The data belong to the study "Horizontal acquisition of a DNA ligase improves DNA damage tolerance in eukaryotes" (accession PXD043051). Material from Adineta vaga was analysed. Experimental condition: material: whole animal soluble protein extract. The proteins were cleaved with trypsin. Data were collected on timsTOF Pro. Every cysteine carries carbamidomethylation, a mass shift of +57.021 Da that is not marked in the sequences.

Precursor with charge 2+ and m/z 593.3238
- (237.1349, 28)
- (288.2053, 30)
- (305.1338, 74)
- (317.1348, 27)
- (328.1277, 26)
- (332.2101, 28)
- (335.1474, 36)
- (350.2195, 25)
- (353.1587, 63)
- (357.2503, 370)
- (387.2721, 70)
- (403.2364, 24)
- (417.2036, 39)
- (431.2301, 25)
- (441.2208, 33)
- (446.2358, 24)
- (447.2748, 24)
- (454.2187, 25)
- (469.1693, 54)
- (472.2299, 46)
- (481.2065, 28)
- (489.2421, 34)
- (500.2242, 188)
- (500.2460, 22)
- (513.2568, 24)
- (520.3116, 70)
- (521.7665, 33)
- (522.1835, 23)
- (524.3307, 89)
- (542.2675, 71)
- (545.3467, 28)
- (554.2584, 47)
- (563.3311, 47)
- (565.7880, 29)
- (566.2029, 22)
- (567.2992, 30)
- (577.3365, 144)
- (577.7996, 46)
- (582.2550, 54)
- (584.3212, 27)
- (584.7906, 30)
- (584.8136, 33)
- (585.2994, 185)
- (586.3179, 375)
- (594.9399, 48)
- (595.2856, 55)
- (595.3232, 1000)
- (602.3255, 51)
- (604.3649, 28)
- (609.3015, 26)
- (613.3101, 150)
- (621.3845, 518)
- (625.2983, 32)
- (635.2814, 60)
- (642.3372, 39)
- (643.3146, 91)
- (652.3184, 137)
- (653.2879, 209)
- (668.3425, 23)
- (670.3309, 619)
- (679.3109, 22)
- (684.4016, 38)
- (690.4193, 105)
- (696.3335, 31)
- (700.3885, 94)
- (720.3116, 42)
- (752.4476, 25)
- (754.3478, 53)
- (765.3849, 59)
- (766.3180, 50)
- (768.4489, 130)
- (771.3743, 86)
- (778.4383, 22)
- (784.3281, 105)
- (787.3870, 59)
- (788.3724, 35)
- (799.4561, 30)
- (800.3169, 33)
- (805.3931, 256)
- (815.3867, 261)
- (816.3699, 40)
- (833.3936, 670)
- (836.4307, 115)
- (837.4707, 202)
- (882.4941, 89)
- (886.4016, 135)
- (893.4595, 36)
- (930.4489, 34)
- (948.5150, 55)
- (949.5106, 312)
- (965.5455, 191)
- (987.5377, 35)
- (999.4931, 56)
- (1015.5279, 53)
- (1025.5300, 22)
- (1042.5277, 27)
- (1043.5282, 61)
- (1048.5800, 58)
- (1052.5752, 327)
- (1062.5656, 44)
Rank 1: HVIAYLEANR 0.90
Modifications: none | Precursor mass error: +2.4 ppm | Explained intensity: 10% | Cleavages seen: 6 of 9 | Measured neutral mass: 1184.633 Da | Residues whose order the peaks leave open: E7-R10
Fragment annotation:
489.2421: y4
602.3255: y5
765.3849: y6
836.4307: y7
949.5106: y8
1048.5800: y9
237.1349: b2
350.2195: b3
584.3212: b5
585.2994: y5-NH3
332.2101: b3-H2O
584.8136: prec-NH3²⁺